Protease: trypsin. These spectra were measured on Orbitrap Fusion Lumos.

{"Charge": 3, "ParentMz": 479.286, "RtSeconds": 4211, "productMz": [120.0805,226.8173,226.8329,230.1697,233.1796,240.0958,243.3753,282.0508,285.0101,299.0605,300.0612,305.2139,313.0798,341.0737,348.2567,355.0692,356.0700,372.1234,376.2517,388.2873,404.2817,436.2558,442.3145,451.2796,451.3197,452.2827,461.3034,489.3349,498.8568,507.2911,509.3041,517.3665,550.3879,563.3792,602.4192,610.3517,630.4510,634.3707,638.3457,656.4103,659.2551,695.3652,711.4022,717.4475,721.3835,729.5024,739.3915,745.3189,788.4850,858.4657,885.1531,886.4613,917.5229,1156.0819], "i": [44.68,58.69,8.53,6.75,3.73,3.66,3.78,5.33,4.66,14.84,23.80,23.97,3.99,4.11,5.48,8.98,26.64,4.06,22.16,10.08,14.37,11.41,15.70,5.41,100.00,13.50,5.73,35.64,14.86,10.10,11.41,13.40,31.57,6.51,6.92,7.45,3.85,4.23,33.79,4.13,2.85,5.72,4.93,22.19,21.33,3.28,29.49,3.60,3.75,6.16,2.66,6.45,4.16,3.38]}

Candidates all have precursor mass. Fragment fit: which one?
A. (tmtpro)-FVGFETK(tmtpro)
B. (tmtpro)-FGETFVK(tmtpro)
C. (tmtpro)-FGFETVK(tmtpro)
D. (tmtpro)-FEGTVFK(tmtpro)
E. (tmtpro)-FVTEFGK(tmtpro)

B = (tmtpro)-FGETFVK(tmtpro).

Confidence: 98%
Peak annotations:
451.3197	y1
550.3879	y2
452.2827	b1
509.3041	b2
638.3457	b3
739.3915	b4
886.4613	b5
721.3835	b4-H2O
610.3517	a3
711.4022	a4
858.4657	a5
120.0805	F immonium
305.2139	intact tag